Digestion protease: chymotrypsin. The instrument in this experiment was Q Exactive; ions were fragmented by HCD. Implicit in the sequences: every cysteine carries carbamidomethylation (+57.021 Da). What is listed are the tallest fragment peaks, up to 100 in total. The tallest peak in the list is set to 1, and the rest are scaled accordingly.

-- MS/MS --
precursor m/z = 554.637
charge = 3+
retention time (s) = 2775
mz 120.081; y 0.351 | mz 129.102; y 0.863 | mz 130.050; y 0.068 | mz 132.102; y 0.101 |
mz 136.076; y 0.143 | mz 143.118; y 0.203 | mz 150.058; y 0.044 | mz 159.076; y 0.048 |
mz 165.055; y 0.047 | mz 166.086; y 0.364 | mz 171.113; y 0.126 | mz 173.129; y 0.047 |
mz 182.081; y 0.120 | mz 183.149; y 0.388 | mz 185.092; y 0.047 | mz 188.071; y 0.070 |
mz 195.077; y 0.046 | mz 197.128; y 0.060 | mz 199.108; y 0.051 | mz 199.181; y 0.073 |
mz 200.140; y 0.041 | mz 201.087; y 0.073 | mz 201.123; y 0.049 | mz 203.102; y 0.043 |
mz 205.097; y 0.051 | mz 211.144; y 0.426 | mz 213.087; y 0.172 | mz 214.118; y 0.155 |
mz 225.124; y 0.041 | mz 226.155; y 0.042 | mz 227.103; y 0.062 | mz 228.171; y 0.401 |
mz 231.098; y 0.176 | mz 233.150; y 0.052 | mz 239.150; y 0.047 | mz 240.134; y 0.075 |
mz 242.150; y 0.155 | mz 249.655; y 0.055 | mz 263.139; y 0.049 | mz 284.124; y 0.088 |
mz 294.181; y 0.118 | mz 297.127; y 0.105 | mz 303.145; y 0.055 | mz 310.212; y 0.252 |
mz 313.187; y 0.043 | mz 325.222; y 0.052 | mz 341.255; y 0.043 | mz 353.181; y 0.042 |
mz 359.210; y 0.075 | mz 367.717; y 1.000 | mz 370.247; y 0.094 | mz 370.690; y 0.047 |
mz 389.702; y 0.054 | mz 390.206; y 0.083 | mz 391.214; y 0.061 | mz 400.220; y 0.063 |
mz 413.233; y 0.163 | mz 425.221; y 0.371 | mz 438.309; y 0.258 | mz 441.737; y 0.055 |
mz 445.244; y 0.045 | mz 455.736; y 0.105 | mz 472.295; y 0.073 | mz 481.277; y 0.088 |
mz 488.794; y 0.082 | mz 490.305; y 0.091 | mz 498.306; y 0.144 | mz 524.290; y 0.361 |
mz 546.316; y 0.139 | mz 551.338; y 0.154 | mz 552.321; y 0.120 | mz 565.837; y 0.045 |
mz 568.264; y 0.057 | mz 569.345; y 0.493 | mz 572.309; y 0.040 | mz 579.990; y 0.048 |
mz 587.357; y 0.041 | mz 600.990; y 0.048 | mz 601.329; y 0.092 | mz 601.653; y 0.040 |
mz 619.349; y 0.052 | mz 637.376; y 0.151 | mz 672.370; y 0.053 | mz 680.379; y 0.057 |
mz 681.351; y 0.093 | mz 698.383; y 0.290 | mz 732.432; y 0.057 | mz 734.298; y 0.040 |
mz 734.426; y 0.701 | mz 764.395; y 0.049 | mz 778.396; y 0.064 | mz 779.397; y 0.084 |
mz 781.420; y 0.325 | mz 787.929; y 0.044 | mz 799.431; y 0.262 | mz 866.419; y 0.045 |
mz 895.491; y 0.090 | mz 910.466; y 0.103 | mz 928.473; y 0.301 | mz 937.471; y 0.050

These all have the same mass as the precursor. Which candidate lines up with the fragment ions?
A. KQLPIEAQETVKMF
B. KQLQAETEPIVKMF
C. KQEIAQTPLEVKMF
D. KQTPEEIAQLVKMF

Answer B: KQLQAETEPIVKMF.

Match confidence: confident
Fragment matches:
m/z 166.086: y1
m/z 297.127: y2
m/z 425.221: y3
m/z 524.290: y4
m/z 637.376: y5
m/z 734.426: y6
m/z 367.717: y6²⁺
m/z 370.247: b3
m/z 498.306: b4
m/z 249.655: b4²⁺
m/z 569.345: b5
m/z 698.383: b6
m/z 799.431: b7
m/z 400.220: b7²⁺
m/z 928.473: b8
m/z 619.349: b11²⁺
m/z 239.150: b2-H2O
m/z 240.134: b2-NH3
m/z 120.081: b2-H2O²⁺
m/z 481.277: b4-NH3
m/z 552.321: b5-NH3
m/z 680.379: b6-H2O
m/z 681.351: b6-NH3
m/z 781.420: b7-H2O
m/z 391.214: b7-H2O²⁺
m/z 910.466: b8-H2O
m/z 455.736: b8-H2O²⁺
m/z 183.149: PI-CO internal
m/z 199.108: EP-CO internal
m/z 201.087: AE internal
m/z 203.102: ET-CO internal
m/z 211.144: PI internal
m/z 213.087: ET-H2O internal
m/z 227.103: EP internal
m/z 228.171: VK internal
m/z 231.098: ET internal
m/z 242.150: QL internal
m/z 310.212: PIV internal
m/z 313.187: LQA internal
m/z 341.255: IVK internal
m/z 359.210: VKM internal
m/z 438.309: PIVK internal
m/z 472.295: IVKM internal